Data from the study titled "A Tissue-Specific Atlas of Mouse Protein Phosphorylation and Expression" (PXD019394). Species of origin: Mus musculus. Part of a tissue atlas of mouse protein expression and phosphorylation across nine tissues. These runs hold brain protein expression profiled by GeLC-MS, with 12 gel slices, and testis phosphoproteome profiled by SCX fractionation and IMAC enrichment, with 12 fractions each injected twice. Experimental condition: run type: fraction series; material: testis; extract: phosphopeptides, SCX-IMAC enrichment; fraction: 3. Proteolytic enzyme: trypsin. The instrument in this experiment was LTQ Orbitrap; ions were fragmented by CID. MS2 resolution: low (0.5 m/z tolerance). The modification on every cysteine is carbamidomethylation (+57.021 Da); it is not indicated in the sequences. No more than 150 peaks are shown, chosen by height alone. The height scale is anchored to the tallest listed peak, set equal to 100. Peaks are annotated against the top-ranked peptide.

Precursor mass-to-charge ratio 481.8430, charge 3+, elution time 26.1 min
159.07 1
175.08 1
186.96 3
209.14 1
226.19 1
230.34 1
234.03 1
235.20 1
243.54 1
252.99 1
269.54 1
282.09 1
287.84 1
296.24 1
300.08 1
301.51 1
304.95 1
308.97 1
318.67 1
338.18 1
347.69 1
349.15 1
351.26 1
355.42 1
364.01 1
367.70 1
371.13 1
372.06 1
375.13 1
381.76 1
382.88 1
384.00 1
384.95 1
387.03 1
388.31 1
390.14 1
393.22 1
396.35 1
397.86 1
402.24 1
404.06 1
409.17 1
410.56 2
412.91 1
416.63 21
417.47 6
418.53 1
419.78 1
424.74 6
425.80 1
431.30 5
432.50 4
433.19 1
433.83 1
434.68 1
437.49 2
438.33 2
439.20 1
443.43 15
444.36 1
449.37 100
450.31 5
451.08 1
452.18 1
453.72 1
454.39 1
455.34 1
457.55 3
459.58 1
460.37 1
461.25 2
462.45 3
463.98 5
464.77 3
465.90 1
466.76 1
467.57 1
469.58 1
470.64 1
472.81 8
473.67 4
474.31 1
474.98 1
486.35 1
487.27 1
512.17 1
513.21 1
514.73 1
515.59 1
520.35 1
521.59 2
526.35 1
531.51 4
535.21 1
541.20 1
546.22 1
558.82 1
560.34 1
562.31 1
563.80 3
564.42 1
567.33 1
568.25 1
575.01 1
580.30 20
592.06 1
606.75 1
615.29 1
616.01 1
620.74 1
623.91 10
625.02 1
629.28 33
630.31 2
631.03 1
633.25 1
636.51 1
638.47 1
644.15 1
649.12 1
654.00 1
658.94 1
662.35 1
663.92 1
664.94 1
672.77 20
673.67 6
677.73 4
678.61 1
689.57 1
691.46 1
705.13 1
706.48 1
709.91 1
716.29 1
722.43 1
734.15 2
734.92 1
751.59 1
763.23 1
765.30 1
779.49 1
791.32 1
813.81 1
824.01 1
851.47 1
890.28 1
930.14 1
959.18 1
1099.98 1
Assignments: 431.30 [y7-H3PO4++], 449.37 [precursor-H3PO4+++], 563.80 [y8++], 580.30 [y9-H3PO4++], 623.91 [y10-H3PO4++], 629.28 [y9++], 672.77 [y10++]
Suggested sequence: VSMS[+79.9663]PKS[+79.9663]PQS[+79.9663]R (prob. 90%)
Mods: phosphorylation on S4, phosphorylation on S7 and phosphorylation on S10; Theoretical neutral mass: 1442.5067 Da; Error: +0.3 ppm; Matched intensity: 51%; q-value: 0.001; Protein match: Structural maintenance of chromosomes protein 1B (Smc1b, Q920F6); Residues whose order the peaks leave open: S4-R11